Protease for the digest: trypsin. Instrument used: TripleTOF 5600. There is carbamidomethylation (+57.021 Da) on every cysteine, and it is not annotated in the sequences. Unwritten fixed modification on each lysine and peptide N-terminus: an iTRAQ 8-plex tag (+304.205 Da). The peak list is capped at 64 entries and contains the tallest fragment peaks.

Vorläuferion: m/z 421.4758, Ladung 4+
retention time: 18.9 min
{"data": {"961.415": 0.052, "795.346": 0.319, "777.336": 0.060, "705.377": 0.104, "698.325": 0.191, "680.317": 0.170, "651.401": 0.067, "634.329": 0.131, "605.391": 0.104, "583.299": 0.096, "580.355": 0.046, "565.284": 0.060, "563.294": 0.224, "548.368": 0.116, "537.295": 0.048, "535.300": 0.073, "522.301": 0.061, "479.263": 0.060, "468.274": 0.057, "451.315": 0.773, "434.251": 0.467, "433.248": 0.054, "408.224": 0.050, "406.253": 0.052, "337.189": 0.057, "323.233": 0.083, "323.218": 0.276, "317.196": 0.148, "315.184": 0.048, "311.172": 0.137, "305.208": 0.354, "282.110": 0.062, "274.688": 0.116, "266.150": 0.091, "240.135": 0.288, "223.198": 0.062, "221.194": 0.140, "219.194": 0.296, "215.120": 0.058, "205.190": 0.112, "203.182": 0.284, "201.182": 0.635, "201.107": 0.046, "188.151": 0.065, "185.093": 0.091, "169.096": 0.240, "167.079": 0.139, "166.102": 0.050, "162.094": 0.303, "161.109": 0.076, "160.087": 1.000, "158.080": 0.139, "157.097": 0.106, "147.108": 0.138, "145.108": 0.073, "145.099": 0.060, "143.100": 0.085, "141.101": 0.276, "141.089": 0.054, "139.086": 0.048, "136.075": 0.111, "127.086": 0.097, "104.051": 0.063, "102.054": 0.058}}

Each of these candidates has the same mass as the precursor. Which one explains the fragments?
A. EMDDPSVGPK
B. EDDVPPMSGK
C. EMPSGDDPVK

Option A.

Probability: 99%
Ions assigned: 102.054 -> immonium E, 104.051 -> immonium M, 274.688 -> y2++, 305.208 -> tag ion, 406.253 -> a1+, 434.251 -> b1+, 451.315 -> y1+, 537.295 -> a2+, 548.368 -> y2+, 565.284 -> b2+, 605.391 -> y3+, 680.317 -> b3+, 777.336 -> b4-H2O+, 795.346 -> b4+, 961.415 -> b6-H2O+